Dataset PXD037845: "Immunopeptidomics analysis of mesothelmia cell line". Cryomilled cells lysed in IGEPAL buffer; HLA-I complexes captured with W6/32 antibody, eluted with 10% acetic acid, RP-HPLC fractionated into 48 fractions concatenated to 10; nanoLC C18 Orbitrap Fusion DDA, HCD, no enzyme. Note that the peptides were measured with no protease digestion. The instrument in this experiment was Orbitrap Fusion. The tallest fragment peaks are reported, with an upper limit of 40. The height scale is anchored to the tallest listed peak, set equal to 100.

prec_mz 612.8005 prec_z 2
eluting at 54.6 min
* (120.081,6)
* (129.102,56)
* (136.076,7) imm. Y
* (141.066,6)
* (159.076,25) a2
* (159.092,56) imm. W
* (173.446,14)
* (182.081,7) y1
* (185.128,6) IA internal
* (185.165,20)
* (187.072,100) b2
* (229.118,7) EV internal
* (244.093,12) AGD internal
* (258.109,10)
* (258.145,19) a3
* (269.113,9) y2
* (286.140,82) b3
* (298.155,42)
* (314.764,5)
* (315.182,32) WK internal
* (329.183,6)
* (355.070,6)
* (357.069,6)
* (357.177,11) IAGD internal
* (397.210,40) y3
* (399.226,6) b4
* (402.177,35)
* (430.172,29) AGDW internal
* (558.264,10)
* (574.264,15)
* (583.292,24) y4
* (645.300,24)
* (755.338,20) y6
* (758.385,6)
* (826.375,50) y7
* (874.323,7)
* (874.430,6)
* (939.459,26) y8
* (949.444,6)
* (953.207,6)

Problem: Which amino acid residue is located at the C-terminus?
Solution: Tyrosine, Y.

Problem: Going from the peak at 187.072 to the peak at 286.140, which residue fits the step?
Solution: Taking the difference yields 99.068, in agreement with valine (V), residue mass 99.068.

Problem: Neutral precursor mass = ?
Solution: 1223.586 Da, calculated as (m/z − 1.00728) × 2.

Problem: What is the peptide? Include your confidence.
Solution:
#1 GEVIAGDWKSY | 99%

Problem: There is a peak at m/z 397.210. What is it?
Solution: m/z 397.210 is y3: the last 3 residues (KSY), charge 1+.